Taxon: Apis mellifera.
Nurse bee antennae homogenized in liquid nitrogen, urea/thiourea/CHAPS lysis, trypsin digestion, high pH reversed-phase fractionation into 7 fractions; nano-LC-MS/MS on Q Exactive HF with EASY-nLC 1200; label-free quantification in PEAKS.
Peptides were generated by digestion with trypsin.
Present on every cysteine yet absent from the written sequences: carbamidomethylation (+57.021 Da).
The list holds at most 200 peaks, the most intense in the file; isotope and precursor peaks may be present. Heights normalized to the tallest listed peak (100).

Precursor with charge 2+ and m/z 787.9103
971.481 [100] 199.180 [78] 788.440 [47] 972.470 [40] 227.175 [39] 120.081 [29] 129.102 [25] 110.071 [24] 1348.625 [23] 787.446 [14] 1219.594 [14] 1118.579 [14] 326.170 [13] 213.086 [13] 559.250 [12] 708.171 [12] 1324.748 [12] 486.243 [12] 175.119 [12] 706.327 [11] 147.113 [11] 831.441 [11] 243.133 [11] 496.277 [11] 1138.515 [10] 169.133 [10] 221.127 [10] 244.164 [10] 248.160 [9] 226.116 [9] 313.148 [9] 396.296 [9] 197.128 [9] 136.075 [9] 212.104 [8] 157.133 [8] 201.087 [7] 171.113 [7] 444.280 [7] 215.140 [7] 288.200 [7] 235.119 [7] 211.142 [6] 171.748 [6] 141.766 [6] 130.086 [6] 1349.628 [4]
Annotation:
  120.08 imm(F)
  129.10 y1-H2O
  130.09 y1-NH3
  136.08 imm(Y)
  147.11 y1
  199.18 a2
  212.10 internal PN
  215.14 internal LE-CO
  227.18 b2
  243.13 internal LE
  248.16 y2
  313.15 internal PNT
  486.24 y8++
  496.28 y4
  971.48 y8
  1219.59 y10
Assignment: ILETFPNTYTFTK (very high)
Mods: none; Calculated mass: 1573.8028 Da; Precursor error: +2.1 ppm; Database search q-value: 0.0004; From protein: Fatty acyl-CoA reductase (LOC100578814, A0A7M7MS18); Protein positions: 213-225; Observed mass: 1573.806 Da; Residues the ladder does not order: T4-F5, P6-Y9, T10-F11